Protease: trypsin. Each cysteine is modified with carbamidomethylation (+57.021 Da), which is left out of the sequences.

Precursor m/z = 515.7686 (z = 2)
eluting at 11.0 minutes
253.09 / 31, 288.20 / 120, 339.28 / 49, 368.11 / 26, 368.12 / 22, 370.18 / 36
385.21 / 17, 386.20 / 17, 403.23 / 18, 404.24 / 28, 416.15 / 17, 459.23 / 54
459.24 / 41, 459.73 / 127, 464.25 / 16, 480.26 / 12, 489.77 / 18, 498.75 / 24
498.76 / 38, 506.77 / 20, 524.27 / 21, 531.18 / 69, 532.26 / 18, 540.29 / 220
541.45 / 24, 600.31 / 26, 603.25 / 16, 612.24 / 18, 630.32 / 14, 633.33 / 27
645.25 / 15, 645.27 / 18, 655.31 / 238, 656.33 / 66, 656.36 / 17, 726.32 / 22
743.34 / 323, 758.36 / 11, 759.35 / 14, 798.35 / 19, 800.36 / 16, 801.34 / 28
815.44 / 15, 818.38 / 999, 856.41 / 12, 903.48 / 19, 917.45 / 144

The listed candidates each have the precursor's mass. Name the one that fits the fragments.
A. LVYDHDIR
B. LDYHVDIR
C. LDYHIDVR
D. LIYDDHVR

Candidate A, LVYDHDIR.

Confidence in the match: firm, 99%
What each peak is: 253.09 int(DH) | 288.20 y2 | 385.21 y3-18 | 386.20 y3-17 | 403.23 y3 | 459.23 y7^2 | 506.77 p-18^2 | 531.18 int(YDHD) | 540.29 y4 | 655.31 y5 | 743.34 b6 | 800.36 y6-18 | 801.34 y6-17 | 818.38 y6 | 856.41 b7 | 917.45 y7